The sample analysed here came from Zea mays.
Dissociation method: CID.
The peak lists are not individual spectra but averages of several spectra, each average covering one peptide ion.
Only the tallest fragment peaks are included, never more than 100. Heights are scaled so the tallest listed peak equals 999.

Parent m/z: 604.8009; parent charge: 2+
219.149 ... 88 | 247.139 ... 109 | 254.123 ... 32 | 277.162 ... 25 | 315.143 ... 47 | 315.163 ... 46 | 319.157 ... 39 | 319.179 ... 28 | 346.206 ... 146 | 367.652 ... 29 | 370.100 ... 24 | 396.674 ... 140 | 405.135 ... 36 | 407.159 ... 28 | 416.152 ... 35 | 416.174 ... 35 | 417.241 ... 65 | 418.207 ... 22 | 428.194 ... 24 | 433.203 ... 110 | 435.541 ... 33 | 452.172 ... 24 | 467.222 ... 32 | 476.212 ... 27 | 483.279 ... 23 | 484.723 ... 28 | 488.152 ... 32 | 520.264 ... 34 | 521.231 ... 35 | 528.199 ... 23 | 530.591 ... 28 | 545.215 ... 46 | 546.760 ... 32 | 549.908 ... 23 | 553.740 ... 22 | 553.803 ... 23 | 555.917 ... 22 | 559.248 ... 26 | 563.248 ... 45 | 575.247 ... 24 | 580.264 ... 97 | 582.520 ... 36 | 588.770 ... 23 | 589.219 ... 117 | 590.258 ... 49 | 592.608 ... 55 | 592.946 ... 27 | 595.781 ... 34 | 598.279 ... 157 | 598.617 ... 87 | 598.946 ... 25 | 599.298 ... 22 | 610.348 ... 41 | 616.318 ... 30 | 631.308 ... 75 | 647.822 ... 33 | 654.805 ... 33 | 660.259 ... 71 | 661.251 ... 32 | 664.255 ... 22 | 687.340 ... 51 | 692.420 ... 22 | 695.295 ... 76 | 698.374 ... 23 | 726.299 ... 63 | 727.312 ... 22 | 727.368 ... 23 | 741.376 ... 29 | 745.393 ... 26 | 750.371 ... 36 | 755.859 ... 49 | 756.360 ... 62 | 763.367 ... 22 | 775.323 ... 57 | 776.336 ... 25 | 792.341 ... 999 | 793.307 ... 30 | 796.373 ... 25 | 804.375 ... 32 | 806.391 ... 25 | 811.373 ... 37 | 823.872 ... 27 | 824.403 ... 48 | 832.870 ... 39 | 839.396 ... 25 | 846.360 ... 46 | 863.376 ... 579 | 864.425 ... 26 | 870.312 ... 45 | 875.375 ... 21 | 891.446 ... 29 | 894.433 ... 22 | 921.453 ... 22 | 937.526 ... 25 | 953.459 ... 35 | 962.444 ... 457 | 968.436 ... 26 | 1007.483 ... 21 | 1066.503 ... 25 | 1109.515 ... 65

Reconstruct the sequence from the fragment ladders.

Given a precursor m/z of 604.8009 and a charge of 2+, the neutral mass equals 1207.587 Da.

y ladder, starting at 19.018 for water plus a proton, read from the C-terminus:
y 319.157: +300.139 = possibly H + Y, or N + W
y 433.203: +114.046 = N
y 580.264: +147.061 = F
y 695.295: +115.031 = D
y 792.341: +97.046 = P
y 863.376: +71.035 = A
y 962.444: +99.068 = V
y 1109.515: +147.071 = F
From the end of the y ladder to the whole peptide (MH+): 99.08 = V

Reading from the N-terminal end, the b series starts at a proton (1.007):
b2 247.139: +246.132 = possibly F + V
b3 346.206: +99.067 = V
b4 417.241: +71.035 = A

Together the steps give VFVAPDFN{300.139}, with each open stretch written as its mass.

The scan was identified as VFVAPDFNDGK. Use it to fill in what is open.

DGK accounts for the 300.139 gap (calc. 300.143).
The peptide's calculated mass is 1207.587 Da.

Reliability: very high, 99%
Explained peaks:
ion	m/z
y3	319.157
y4	433.203
y5	580.264
y6	695.295
y7	792.341
y7++	396.674
y8	863.376
y9	962.444
y10	1109.515
b2	247.139
b3	346.206
b4	417.241
y4-NH3	416.174
y5-NH3	563.248
y7-NH3	775.323
y8-NH3	846.360
a2	219.149
prec-H2O++	595.781
PDFND internal	589.219
y7-NH3 isotope	776.336